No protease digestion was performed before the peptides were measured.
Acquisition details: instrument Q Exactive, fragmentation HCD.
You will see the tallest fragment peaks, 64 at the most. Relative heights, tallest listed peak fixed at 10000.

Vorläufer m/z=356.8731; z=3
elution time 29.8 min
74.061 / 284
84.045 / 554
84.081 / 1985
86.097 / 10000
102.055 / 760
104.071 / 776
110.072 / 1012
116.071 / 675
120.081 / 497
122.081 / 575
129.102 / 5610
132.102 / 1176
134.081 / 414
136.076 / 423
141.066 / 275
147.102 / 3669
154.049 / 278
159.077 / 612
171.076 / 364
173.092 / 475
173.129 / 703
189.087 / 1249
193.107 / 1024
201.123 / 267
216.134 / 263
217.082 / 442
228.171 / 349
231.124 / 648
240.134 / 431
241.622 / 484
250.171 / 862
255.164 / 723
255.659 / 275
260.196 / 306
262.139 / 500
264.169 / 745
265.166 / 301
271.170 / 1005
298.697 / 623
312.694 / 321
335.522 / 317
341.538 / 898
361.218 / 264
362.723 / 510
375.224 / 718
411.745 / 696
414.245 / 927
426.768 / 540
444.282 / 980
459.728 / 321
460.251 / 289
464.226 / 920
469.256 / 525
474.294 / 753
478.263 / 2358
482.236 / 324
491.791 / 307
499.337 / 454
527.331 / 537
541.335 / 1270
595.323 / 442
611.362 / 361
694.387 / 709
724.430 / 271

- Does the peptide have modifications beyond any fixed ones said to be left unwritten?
  No modifications to list.

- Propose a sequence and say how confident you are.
  1. SEKHLVKDL 0.99

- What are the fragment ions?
  m/z 86.10: imm. L/I
m/z 84.08: imm. K-NH3
m/z 189.09: a2
m/z 132.10: y1
m/z 110.07: imm. H
m/z 464.23: b4-H2O
m/z 102.06: imm. E
m/z 474.29: y4
m/z 375.22: y3
m/z 694.39: b6
m/z 411.75: b7++
m/z 84.05: imm. E-H2O
m/z 426.77: y7++
m/z 469.26: b8++
m/z 362.72: y6++
m/z 241.62: b4++
m/z 173.09: b3++
m/z 217.08: b2
m/z 595.32: b5
m/z 482.24: b4
m/z 460.25: b8-H2O++
m/z 724.43: y6

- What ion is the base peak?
  You are looking at imm. L/I at m/z 86.097, which corresponds to the immonium ion of leucine or isoleucine.

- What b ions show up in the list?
  b2, b3, b4, b5, b6, b7 and b8.

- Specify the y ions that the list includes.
  y1, y3, y4, y6 and y7.